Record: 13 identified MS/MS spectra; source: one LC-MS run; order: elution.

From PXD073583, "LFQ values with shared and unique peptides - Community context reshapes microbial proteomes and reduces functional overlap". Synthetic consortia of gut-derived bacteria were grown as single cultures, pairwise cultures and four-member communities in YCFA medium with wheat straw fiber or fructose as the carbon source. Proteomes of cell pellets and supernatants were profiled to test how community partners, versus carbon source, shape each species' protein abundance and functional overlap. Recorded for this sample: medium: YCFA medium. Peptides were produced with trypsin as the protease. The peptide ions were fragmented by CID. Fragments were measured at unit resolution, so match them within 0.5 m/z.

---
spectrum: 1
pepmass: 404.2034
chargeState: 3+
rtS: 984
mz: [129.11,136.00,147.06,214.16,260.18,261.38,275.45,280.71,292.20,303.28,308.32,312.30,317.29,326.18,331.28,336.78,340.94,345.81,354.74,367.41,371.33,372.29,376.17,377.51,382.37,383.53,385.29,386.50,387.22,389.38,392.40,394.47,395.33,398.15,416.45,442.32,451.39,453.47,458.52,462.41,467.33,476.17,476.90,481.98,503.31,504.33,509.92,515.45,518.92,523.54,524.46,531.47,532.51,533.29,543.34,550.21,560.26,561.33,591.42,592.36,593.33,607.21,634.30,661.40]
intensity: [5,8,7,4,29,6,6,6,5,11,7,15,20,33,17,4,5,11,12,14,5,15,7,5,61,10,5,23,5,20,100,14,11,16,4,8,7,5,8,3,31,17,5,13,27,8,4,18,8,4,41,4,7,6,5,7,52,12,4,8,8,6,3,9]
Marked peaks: 147.06 is y1 | 260.18 is y2 | 389.38 is y3 | 503.31 is y4 | 560.26 is y5 | 280.71 is y5 2+ | 661.40 is y6 | 331.28 is y6 2+ | 524.46 is y9 2+ | 292.20 is b2 | 550.21 is b4 | 326.18 is b5 2+ | 354.74 is b6 2+ | 476.17 is b8 2+ | 372.29 is y3-NH3 | 515.45 is y9-H2O 2+ | 317.29 is b5-H2O 2+ | 345.81 is b6-H2O 2+ | 467.33 is b8-H2O 2+ | 136.00 is Y immonium | 504.33 is y4 isotope | 561.33 is y5 isotope
Proposed sequence: YKEETGNEIK, probability 0.99
Calculated monoisotopic mass: 1209.5877 Da; Error: +0.5 ppm; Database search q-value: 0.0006; Observed mass: 1209.588 Da; Order taken from the database: none

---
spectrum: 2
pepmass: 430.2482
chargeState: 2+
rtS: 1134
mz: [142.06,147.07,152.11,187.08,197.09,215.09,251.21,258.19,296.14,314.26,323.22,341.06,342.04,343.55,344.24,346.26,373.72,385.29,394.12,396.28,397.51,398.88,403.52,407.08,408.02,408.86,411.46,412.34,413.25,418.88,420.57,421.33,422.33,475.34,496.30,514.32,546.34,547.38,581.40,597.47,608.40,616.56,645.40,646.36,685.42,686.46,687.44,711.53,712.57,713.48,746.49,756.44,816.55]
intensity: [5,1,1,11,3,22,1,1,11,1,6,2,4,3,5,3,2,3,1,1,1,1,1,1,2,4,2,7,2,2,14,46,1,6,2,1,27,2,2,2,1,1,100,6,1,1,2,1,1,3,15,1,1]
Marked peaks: 346.26 is y3 | 475.34 is y4 | 546.34 is y5 | 645.40 is y6 | 323.22 is y6 2+ | 746.49 is y7 | 215.09 is b2 | 385.29 is b4 | 713.48 is b7 | 197.09 is b2-H2O | 296.14 is b3-H2O | 187.08 is a2 | 421.33 is parent-H2O 2+ | 547.38 is y5 isotope | 646.36 is y6 isotope
Proposed sequence: ITVAEAQK, probability 0.99
Calculated monoisotopic mass: 858.4811 Da; Error: +0.9 ppm; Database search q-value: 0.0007; Observed mass: 858.482 Da; Order taken from the database: A6-Q7

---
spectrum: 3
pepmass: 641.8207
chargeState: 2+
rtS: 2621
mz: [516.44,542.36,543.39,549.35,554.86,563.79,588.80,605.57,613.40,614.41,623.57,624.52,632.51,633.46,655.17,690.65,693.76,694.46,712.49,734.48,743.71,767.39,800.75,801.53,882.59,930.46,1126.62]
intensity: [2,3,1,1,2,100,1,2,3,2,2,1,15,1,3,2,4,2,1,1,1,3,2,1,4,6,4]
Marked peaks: 549.35 is y5 | 767.39 is y7 | 930.46 is y8 | 1126.62 is y10 | 563.79 is y10 2+ | 613.40 is y11 2+ | 632.51 is parent-H2O 2+
Proposed sequence: GVPVYMSSDSLK, probability 0.90
Calculated monoisotopic mass: 1281.6275 Da; Error: -0.5 ppm; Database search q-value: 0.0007; Observed mass: 1281.627 Da; Order taken from the database: P3-V4, M6-S7, S8-K12

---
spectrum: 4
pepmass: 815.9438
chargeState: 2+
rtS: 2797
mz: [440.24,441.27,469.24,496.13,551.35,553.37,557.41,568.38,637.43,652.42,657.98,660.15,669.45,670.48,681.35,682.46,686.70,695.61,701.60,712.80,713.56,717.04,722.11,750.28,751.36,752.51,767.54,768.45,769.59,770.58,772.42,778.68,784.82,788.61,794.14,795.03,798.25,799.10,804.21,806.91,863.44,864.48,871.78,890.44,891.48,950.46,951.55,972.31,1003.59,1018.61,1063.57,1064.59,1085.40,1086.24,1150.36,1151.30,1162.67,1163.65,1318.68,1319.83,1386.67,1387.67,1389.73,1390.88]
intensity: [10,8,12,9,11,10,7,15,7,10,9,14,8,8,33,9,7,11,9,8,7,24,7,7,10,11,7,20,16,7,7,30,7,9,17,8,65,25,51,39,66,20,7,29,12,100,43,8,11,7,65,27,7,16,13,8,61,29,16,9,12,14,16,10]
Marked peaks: 863.44 is y8 | 950.46 is y9 | 1063.57 is y10 | 1162.67 is y11 | 1318.68 is y13 | 660.15 is y13 2+ | 1389.73 is y14 | 695.61 is y14 2+ | 469.24 is b5 | 568.38 is b6 | 681.35 is b7 | 768.45 is b8 | 551.35 is b6-NH3 | 751.36 is b8-NH3 | 806.91 is parent-H2O 2+ | 682.46 is b7 isotope | 864.48 is y8 isotope | 951.55 is y9 isotope | 1064.59 is y10 isotope | 1163.65 is y11 isotope | 1319.83 is y13 isotope | 1390.88 is y14 isotope
Proposed sequence: LQAGVVLSPDQAAYAK, probability 0.90
Calculated monoisotopic mass: 1629.8726 Da; Error: +0.3 ppm; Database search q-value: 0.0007; Observed mass: 1629.873 Da; Order taken from the database: L1-Q2, G4-V5, P9-K16

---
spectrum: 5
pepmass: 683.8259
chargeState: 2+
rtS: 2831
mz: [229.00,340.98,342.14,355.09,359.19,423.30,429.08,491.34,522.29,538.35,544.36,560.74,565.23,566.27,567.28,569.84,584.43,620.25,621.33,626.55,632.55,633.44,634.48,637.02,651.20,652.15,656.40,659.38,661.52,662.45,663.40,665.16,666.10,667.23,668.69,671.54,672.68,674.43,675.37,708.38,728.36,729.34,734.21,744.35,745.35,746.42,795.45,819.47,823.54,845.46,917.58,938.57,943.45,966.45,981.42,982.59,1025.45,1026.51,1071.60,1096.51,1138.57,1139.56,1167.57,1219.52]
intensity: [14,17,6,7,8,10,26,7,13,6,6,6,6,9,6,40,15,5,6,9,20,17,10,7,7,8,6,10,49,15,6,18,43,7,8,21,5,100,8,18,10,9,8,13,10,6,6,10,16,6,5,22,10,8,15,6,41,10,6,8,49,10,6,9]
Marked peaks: 359.19 is y3 | 522.29 is y4 | 651.20 is y5 | 708.38 is y6 | 823.54 is y7 | 938.57 is y8 | 1025.45 is y9 | 1138.57 is y10 | 569.84 is y10 2+ | 229.00 is b2 | 429.08 is b4 | 544.36 is b5 | 659.38 is b6 | 845.46 is b8 | 674.43 is parent-H2O 2+ | 1026.51 is y9 isotope | 1139.56 is y10 isotope
Proposed sequence: VELSDDGEYALR, probability 0.99
Calculated monoisotopic mass: 1365.6412 Da; Error: -2.9 ppm; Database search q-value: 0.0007; Observed mass: 1365.637 Da; Order taken from the database: V1-E2, A10-R12

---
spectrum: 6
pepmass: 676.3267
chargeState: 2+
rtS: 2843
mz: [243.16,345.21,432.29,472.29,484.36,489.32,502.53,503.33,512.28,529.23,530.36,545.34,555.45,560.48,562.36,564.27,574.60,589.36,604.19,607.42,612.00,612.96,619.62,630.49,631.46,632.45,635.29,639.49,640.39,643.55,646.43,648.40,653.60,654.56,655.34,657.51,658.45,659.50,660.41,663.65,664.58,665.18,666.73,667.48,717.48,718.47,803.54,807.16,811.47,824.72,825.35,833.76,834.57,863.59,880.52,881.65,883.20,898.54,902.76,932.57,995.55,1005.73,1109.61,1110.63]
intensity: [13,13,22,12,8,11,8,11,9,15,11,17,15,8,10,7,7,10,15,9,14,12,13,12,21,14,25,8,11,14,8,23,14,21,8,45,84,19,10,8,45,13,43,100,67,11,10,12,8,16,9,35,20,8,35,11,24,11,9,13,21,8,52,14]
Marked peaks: 345.21 is y3 | 432.29 is y4 | 545.34 is y5 | 660.41 is y6 | 717.48 is y7 | 880.52 is y8 | 995.55 is y9 | 1109.61 is y10 | 555.45 is y10 2+ | 243.16 is b2 | 472.29 is b4 | 635.29 is b5 | 607.42 is a5 | 667.48 is parent-H2O 2+ | 718.47 is y7 isotope | 881.65 is y8 isotope | 1110.63 is y10 isotope
Proposed sequence: IENDYGDLSGIR, probability 0.99
Calculated monoisotopic mass: 1350.6416 Da; Error: -2.0 ppm; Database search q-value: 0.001; Observed mass: 1350.639 Da; Order taken from the database: I1-E2, G10-R12

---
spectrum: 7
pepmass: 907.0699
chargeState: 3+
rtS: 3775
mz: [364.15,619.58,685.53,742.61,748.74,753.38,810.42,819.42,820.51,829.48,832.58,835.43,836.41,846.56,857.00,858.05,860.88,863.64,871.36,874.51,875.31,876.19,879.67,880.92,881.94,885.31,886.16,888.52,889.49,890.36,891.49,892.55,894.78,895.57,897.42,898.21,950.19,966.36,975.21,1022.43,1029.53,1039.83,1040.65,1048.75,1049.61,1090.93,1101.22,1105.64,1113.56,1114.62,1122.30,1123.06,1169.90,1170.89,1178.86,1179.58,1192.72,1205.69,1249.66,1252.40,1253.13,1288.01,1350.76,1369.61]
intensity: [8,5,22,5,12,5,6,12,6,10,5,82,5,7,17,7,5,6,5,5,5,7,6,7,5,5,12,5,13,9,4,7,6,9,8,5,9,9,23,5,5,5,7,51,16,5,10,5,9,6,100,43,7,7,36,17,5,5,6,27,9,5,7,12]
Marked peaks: 1029.53 is y8 | 1369.61 is y11 | 685.53 is y11 2+ | 810.42 is y13 2+ | 860.88 is y14 2+ | 975.21 is y16 2+ | 1048.75 is y17 2+ | 1122.30 is y18 2+ | 748.74 is y18 3+ | 1178.86 is y19 2+ | 1252.40 is y20 2+ | 835.43 is y20 3+ | 364.15 is b3 | 885.31 is b7 | 1350.76 is b11 | 1105.64 is b18 2+ | 1205.69 is b20 2+ | 897.42 is y7-NH3 | 753.38 is b6-H2O
Proposed sequence: SEFLFM[Oxidation]NNTHLPNEDEQFEAYK, probability 0.99
Calculated monoisotopic mass: 2718.1908 Da; Error: -1.1 ppm; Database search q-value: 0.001; Observed mass: 2718.188 Da; Order taken from the database: S1-E2, H10-L11, P12-E14, D15-F18, E19-A20, Y21-K22

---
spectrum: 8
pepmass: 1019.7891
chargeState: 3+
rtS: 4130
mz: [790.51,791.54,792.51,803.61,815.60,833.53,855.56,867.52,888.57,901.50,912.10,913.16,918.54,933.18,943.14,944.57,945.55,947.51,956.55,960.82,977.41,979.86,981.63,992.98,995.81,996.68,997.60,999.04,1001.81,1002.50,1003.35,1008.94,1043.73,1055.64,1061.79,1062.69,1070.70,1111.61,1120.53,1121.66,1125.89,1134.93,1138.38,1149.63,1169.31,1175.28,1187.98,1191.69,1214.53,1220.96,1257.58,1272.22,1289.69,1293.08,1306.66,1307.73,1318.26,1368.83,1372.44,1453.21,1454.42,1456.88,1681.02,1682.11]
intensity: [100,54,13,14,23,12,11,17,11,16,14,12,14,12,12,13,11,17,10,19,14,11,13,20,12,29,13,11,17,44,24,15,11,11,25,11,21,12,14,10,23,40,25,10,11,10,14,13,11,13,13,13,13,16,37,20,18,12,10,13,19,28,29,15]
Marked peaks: 790.51 is y7 | 918.54 is y8 | 1191.69 is y10 | 1306.66 is y11 | 960.82 is y18 2+ | 1138.38 is b13 | 977.41 is b22 2+ | 1070.70 is b23 2+ | 1134.93 is b24 2+ | 901.50 is y8-NH3 | 1120.53 is b13-H2O | 867.52 is y16 2+ or b20-H2O 2+ | 1121.66 is b13-H2O isotope | 1307.73 is y11 isotope
Proposed sequence: TDTSSSSGGGETASVEGAGIDSWQPFADNVK, probability 0.90
Calculated monoisotopic mass: 3056.3483 Da; Error: -0.9 ppm; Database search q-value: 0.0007; Observed mass: 3056.345 Da; Order taken from the database: T1-A13, S14-I20, P25-K31

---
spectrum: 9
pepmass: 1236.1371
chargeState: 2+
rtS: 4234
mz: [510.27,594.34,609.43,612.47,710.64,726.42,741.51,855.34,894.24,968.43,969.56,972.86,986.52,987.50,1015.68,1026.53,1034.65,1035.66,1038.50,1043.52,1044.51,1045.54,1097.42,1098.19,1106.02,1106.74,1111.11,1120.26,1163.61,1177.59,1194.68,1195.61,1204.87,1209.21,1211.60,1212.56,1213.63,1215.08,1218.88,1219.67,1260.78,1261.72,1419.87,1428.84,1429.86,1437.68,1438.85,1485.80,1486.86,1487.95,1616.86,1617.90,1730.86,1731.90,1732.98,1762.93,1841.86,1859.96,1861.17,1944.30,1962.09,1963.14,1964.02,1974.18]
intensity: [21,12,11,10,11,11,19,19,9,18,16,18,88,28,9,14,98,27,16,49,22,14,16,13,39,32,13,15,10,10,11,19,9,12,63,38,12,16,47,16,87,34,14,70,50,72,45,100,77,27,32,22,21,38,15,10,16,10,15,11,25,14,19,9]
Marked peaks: 510.27 is y4 | 609.43 is y5 | 1034.65 is y9 | 1163.61 is y10 | 1260.78 is y11 | 1428.84 is y13 | 1485.80 is y14 | 1616.86 is y15 | 1730.86 is y16 | 1859.96 is y17 | 1106.02 is y20 2+ | 612.47 is b5 | 741.51 is b6 | 855.34 is b7 | 986.52 is b8 | 1043.52 is b9 | 1211.60 is b11 | 1437.68 is b13 | 1962.09 is b18 | 1841.86 is y17-H2O | 594.34 is b5-H2O | 968.43 is b8-H2O | 1026.53 is b9-NH3 | 1194.68 is b11-NH3 | 987.50 is b8 isotope | 1035.66 is y9 isotope | 1044.51 is b9 isotope | 1212.56 is b11 isotope | 1261.72 is y11 isotope | 1429.86 is y13 isotope | 1438.85 is b13 isotope | 1486.86 is y14 isotope | 1617.90 is y15 isotope | 1963.14 is b18 isotope
Proposed sequence: FLHTLENMGPAPEPNLTVLYSK, probability 0.99
Calculated monoisotopic mass: 2470.2566 Da; Error: +1.2 ppm; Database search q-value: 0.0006; Observed mass: 2470.260 Da; Order taken from the database: F1-L2, H3-L5, P10-A11, P14-T17, L19-K22

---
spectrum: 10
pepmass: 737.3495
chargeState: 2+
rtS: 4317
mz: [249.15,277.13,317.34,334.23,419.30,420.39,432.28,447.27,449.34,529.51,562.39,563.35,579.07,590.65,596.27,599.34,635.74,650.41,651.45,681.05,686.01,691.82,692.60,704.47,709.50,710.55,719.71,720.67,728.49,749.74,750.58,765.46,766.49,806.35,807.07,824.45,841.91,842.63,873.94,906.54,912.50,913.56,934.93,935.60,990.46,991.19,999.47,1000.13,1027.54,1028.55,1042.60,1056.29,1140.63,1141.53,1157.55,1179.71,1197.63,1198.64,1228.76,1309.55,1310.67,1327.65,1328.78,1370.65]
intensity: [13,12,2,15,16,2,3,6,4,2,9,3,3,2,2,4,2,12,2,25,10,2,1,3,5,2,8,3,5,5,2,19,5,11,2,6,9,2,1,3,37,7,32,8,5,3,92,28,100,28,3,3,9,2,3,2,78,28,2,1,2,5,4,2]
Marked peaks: 317.34 is y3 | 432.28 is y4 | 563.35 is y5 | 650.41 is y6 | 765.46 is y7 | 912.50 is y8 | 1027.54 is y9 | 1140.63 is y10 | 1197.63 is y11 | 599.34 is y11 2+ | 681.05 is y12 2+ | 277.13 is b2 | 334.23 is b3 | 447.27 is b4 | 562.39 is b5 | 709.50 is b6 | 824.45 is b7 | 1042.60 is b9 | 1157.55 is b10 | 1327.65 is b12 | 806.35 is b7-H2O | 249.15 is a2 | 419.30 is a4 | 728.49 is parent-H2O 2+ | 651.45 is y6 isotope | 710.55 is b6 isotope | 766.49 is y7 isotope | 913.56 is y8 isotope | 1028.55 is y9 isotope | 1141.53 is y10 isotope | 1198.64 is y11 isotope | 1328.78 is b12 isotope
Proposed sequence: LYGIDFDSMDAVK, probability 0.99
Calculated monoisotopic mass: 1472.6857 Da; Error: -0.9 ppm; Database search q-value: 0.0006; Observed mass: 1472.684 Da; Order taken from the database: A11-V12

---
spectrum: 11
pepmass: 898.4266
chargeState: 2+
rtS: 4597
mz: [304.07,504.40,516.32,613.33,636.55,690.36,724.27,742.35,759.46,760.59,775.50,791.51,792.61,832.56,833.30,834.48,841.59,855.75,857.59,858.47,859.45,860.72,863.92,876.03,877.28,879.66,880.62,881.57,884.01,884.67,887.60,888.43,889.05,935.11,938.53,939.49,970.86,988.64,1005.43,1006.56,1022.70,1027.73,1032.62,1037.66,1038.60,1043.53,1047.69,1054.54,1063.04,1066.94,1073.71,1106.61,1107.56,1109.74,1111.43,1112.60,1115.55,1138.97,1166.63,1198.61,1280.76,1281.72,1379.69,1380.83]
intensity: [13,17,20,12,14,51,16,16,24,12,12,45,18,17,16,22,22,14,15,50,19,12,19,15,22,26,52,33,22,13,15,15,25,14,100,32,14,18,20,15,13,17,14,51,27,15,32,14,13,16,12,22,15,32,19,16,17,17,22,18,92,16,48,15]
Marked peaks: 504.40 is y4 | 690.36 is y6 | 791.51 is y7 | 938.53 is y8 | 1037.66 is y9 | 1166.63 is y10 | 1280.76 is y11 | 1379.69 is y12 | 775.50 is y14 2+ | 304.07 is b3 | 516.32 is b5 | 759.46 is b7 | 858.47 is b8 | 1005.43 is b9 | 1106.61 is b10 | 613.33 is b6-NH3 | 742.35 is b7-NH3 | 760.59 is b7 isotope | 792.61 is y7 isotope | 859.45 is b8 isotope | 939.49 is y8 isotope | 1006.56 is b9 isotope | 1038.60 is y9 isotope | 1107.56 is b10 isotope | 1281.72 is y11 isotope | 1380.83 is y12 isotope
Proposed sequence: DMGLVNEVFTGEDIEK, probability 0.99
Calculated monoisotopic mass: 1794.8346 Da; Error: +2.3 ppm; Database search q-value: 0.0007; Observed mass: 1794.839 Da; Order taken from the database: D1-M2, G11-E12, D13-K16

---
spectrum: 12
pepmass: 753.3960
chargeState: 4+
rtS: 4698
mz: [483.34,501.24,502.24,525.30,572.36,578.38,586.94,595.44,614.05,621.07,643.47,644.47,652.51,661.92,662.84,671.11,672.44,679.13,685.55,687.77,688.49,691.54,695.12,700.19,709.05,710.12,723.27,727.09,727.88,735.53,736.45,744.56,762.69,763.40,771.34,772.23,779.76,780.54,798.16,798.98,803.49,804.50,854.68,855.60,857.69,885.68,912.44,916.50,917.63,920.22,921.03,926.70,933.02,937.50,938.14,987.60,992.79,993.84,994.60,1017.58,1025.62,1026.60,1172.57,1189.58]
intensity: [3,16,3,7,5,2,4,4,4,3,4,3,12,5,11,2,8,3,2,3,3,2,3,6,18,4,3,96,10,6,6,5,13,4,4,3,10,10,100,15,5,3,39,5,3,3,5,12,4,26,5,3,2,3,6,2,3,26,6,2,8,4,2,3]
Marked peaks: 688.49 is y6 | 727.09 is y14 2+ | 762.69 is y15 2+ | 798.16 is y16 2+ | 854.68 is y17 2+ | 920.22 is y18 2+ | 993.84 is y19 2+ | 662.84 is y19 3+ | 501.24 is b5 | 912.44 is b9 | 1025.62 is b10 | 1172.57 is b11 | 652.51 is b12 2+ | 709.05 is b13 2+ | 779.76 is b15 2+ | 502.24 is b5 isotope | 1026.60 is b10 isotope
Proposed sequence: SLDGKPSNLLFMIAAPDGAADTHLEVLSK, probability 0.99
Calculated monoisotopic mass: 3009.5481 Da; Error: +2.2 ppm; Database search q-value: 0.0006; Observed mass: 3009.555 Da; Order taken from the database: S1-K5, P6-L9, P16-H23, L24-K29

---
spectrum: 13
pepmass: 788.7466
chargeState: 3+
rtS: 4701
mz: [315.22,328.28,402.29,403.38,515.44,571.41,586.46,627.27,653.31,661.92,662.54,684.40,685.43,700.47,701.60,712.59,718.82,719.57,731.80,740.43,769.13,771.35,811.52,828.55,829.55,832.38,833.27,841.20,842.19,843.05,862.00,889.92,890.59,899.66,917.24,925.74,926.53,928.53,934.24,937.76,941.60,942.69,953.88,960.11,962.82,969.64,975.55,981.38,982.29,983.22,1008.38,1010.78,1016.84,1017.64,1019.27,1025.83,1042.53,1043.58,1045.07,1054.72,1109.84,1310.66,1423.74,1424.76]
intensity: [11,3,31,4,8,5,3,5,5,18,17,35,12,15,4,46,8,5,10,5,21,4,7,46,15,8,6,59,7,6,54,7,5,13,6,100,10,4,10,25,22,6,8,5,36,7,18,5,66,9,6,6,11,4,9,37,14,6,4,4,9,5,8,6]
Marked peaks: 315.22 is y3 | 402.29 is y4 | 515.44 is y5 | 586.46 is y6 | 700.47 is y7 | 828.55 is y8 | 941.60 is y9 | 1054.72 is y10 | 661.92 is y13 2+ | 841.20 is y16 2+ | 934.24 is y17 2+ | 962.82 is y18 2+ | 1019.27 is y19 2+ | 328.28 is b3 | 684.40 is b6 | 928.53 is b8 | 1042.53 is b9 | 1310.66 is b12 | 1423.74 is b13 | 712.59 is b13 2+ | 769.13 is b14 2+ | 889.92 is b16 2+ | 925.74 is b17 2+ | 982.29 is b18 2+ | 1025.83 is b19 2+ | 1109.84 is b21 2+ | 811.52 is y8-NH3 | 1016.84 is b19-H2O 2+ | 403.38 is y4 isotope | 685.43 is b6 isotope | 701.60 is y7 isotope | 829.55 is y8 isotope | 942.69 is y9 isotope | 1043.58 is b9 isotope | 1424.76 is b13 isotope
Proposed sequence: IDVIGWDENPGNLIQNALSPAK, probability 0.99
Calculated monoisotopic mass: 2363.2121 Da; Error: +2.5 ppm; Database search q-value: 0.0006; Observed mass: 2363.218 Da; Order taken from the database: I1-V3, D7-E8, P10-N12, P20-A21